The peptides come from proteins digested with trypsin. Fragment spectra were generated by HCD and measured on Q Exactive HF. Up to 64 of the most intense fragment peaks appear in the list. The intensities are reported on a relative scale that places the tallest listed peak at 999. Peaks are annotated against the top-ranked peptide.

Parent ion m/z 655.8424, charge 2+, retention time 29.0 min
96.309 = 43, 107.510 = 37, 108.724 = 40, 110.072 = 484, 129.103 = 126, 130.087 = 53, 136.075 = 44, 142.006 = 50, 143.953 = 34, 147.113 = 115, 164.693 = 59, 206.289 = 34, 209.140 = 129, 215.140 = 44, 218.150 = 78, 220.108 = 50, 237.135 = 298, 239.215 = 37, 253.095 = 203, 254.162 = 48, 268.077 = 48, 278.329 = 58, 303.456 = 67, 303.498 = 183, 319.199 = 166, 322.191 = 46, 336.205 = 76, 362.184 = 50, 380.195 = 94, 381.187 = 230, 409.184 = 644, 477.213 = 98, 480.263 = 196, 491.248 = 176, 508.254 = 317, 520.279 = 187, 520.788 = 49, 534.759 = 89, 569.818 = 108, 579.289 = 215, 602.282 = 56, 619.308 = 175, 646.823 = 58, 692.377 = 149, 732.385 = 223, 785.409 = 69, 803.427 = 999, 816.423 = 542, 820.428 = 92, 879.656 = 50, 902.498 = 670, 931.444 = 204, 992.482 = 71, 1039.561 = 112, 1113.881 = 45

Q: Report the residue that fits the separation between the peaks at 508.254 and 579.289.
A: The residue mass of alanine (A) is 71.037, which matches the gap of 71.035.

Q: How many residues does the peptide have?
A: 13 amino acid residues.

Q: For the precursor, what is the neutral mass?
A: A neutral mass of 1309.670 Da follows from (m/z − 1.00728) × 2.

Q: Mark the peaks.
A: 147.113 = y1+ +K | 218.150 = y2+ +A | 319.199 = y3+ +T | 491.248 = y5+ +GD | 619.308 = y6+ +Q | 732.385 = y7+ +I | 803.427 = y8+ +A | 902.498 = y9+ +V | 1039.561 = y10+ +H | 520.279 = y10++ | 569.818 = y11++ +V | 409.184 = b4+ | 508.254 = b5+ +V | 579.289 = b6+ +A | 692.377 = b7+ +I | 820.428 = b8+ +Q | 992.482 = b10+ +GD | 129.103 = y1-H2O+ | 130.087 = y1-NH3+ | 602.282 = y6-NH3+ | 381.187 = a4+ | 209.140 = VH-CO internal | 237.135 = VH internal | 336.205 = VHV internal | 110.072 = H immonium

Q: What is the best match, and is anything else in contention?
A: GDVHVAIQGDTAK (99%)

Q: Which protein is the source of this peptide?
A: GH09802p (MESK2, Q9GU50), residues 56 to 68.